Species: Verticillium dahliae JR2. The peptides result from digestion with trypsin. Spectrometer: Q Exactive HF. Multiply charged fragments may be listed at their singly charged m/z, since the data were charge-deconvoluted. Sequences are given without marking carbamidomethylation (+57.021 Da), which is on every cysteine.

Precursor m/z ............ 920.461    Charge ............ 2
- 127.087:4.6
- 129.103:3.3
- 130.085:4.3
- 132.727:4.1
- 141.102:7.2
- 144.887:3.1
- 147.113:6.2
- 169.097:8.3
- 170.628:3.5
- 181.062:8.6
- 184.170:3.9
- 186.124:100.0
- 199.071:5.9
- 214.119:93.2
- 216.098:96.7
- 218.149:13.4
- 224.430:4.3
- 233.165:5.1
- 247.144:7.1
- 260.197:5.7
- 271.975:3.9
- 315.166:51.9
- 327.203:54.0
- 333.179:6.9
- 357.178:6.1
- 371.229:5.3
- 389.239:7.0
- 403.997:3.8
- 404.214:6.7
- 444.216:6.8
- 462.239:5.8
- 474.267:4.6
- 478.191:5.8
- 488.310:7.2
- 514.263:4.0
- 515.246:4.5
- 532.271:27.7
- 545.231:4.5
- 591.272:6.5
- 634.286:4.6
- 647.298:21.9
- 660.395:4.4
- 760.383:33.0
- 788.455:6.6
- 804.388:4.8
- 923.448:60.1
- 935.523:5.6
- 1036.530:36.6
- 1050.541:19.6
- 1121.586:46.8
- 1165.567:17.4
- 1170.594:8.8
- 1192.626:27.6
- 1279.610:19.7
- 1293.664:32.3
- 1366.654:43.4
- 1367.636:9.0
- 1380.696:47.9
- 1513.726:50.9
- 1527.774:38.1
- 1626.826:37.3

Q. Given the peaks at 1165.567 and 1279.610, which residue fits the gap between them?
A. It works out to 114.043, which fits asparagine (N) (residue mass 114.043).

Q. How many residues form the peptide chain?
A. It has 16 residues.

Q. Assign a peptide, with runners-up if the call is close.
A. {"NVIFSNELYLDQADAK": 0.99}

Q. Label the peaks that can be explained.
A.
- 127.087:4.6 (?)
- 129.103:3.3 (y1-H2O)
- 130.085:4.3 (y1-NH3)
- 132.727:4.1 (?)
- 141.102:7.2 (?)
- 144.887:3.1 (?)
- 147.113:6.2 (y1)
- 169.097:8.3 (?)
- 170.628:3.5 (?)
- 181.062:8.6 (?)
- 184.170:3.9 (?)
- 186.124:100.0 (a2)
- 199.071:5.9 (?)
- 214.119:93.2 (b2)
- 216.098:96.7 (?)
- 218.149:13.4 (y2)
- 224.430:4.3 (?)
- 233.165:5.1 (?)
- 247.144:7.1 (?)
- 260.197:5.7 (?)
- 271.975:3.9 (?)
- 315.166:51.9 (y3-H2O)
- 327.203:54.0 (b3)
- 333.179:6.9 (y3)
- 357.178:6.1 (internal NEL)
- 371.229:5.3 (?)
- 389.239:7.0 (?)
- 403.997:3.8 (?)
- 404.214:6.7 (y4)
- 444.216:6.8 (?)
- 462.239:5.8 (?)
- 474.267:4.6 (b4)
- 478.191:5.8 (internal FSNE)
- 488.310:7.2 (?)
- 514.263:4.0 (y5-H2O)
- 515.246:4.5 (y5-NH3)
- 532.271:27.7 (y5)
- 545.231:4.5 (?)
- 591.272:6.5 (?)
- 634.286:4.6 (?)
- 647.298:21.9 (y6)
- 660.395:4.4 (?)
- 760.383:33.0 (y7)
- 788.455:6.6 (?)
- 804.388:4.8 (b7)
- 923.448:60.1 (y8)
- 935.523:5.6 (?)
- 1036.530:36.6 (y9)
- 1050.541:19.6 (?)
- 1121.586:46.8 (?)
- 1165.567:17.4 (y10)
- 1170.594:8.8 (?)
- 1192.626:27.6 (?)
- 1279.610:19.7 (y11)
- 1293.664:32.3 (?)
- 1366.654:43.4 (y12)
- 1367.636:9.0 (?)
- 1380.696:47.9 (?)
- 1513.726:50.9 (y13)
- 1527.774:38.1 (?)
- 1626.826:37.3 (?)

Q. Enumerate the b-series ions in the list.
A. b2, b3, b4 and b7.